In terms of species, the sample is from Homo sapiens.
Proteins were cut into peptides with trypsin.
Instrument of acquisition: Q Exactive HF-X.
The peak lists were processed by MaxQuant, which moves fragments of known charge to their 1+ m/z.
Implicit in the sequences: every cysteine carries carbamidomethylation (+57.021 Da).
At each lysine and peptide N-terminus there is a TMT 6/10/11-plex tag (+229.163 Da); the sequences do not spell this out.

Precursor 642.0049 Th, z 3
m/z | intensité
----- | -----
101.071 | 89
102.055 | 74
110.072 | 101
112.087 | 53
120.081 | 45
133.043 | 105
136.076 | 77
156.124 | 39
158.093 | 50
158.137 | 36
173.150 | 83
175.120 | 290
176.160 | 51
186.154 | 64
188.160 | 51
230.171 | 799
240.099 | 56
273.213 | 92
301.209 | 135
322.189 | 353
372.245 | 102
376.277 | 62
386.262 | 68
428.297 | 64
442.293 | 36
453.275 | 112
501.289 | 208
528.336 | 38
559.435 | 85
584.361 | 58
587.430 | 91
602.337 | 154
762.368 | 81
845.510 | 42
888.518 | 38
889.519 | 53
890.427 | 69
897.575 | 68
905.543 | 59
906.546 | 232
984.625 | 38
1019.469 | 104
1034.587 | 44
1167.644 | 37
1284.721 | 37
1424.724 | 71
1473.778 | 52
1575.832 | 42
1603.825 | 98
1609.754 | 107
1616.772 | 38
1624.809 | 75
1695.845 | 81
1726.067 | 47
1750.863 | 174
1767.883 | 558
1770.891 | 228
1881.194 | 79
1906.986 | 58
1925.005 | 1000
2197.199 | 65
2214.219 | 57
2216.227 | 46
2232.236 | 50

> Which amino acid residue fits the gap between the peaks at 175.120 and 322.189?
The difference is 147.069, which corresponds to phenylalanine (F), residue mass 147.068.

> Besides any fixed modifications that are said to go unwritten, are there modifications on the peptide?
No reportable modification.

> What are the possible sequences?
1. AAETCQEPKEFR, probability 99%

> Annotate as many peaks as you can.
175.120 y1; 322.189 y2; 905.543 y5; 453.275 y5^2; 1034.587 y6; 301.209 b1; 372.245 b2; 501.289 b3; 602.337 b4; 762.368 b5; 890.427 b6; 1019.469 b7; 1473.778 b9; 158.093 y1-NH3; 888.518 y5-NH3; 273.213 a1; 584.361 internal EPK; 101.071 imm(Q); 102.055 imm(E); 112.087 imm(R-NH3); 120.081 imm(F); 133.043 imm(C(cam)); 230.171 cleaved tag

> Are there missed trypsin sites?
Total missed: 1 (after K9).

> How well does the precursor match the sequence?
The theoretical value, m/z 642.0048, yields a relative error of +0.1 ppm.

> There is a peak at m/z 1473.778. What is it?
Identity of m/z 1473.778: b9 - the first 9 residues (AAETCQEPK), charge 1+.